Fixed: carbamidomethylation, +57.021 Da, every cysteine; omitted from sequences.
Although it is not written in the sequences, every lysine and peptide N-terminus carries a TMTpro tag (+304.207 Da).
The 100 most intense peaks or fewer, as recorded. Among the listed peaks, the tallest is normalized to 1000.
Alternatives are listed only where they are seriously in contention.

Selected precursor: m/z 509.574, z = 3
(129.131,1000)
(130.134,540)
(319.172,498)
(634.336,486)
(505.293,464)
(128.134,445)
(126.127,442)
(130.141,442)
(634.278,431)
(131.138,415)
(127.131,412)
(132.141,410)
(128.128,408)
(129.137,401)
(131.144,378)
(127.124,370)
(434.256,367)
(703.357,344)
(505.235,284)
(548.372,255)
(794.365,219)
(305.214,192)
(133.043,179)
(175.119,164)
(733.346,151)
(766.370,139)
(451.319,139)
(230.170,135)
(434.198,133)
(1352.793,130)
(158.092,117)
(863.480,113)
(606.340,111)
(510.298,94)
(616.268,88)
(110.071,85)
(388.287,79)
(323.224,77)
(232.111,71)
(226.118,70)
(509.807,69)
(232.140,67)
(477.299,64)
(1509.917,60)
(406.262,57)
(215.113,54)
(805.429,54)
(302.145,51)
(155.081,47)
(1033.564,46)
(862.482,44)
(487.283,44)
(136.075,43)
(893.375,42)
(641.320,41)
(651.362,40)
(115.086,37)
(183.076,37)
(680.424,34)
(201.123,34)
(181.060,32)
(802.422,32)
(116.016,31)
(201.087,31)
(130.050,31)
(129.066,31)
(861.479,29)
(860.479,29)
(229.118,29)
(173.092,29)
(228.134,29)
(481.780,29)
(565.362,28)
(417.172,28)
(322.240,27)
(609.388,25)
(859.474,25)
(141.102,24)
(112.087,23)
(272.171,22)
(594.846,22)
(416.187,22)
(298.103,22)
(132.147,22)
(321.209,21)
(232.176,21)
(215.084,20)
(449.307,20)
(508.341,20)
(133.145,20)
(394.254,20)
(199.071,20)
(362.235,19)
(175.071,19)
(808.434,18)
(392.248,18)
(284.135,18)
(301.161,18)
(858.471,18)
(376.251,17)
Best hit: EAECVEADSGR - secure
Modifications: only the fixed ones
Theoretical neutral mass: 1525.7003 Da
Backbone bonds with an ion: 10 of 10
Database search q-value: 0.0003
Residues whose order the peaks leave open: none
Assignments: 175.119 y1 +R | 232.140 y2 +G | 319.172 y3 +S | 434.198 y4 +D | 505.235 y5 +A | 634.278 y6 +E | 733.346 y7 +V | 893.375 y8 +C | 434.256 b1 +E | 505.293 b2 +A | 634.336 b3 +E | 794.365 b4 +C | 158.092 y1-NH3 | 215.113 y2-NH3 | 301.161 y3-H2O | 302.145 y3-NH3 | 416.187 y4-H2O | 417.172 y4-NH3 | 616.268 y6-H2O | 487.283 b2-H2O | 406.262 a1 | 477.299 a2 | 606.340 a3 | 766.370 a4 | 173.092 int. AE-CO | 183.076 int. AE-H2O | 201.087 int. AE | 201.123 int. VE-CO | 229.118 int. VE | 112.087 R-NH3 immonium | 133.043 C(cam) immonium | 305.214 intact tag | 126.127 reporter | 127.124 reporter | 127.131 reporter | 128.128 reporter | 128.134 reporter | 129.131 reporter | 129.137 reporter | 130.134 reporter | 130.141 reporter | 131.138 reporter | 131.144 reporter | 132.141 reporter | 132.147 reporter | 133.145 reporter

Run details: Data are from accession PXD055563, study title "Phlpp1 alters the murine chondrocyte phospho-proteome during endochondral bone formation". The sample was sourced from Mus musculus. The proteins underwent trypsin digestion. The instrument was Orbitrap Fusion Lumos.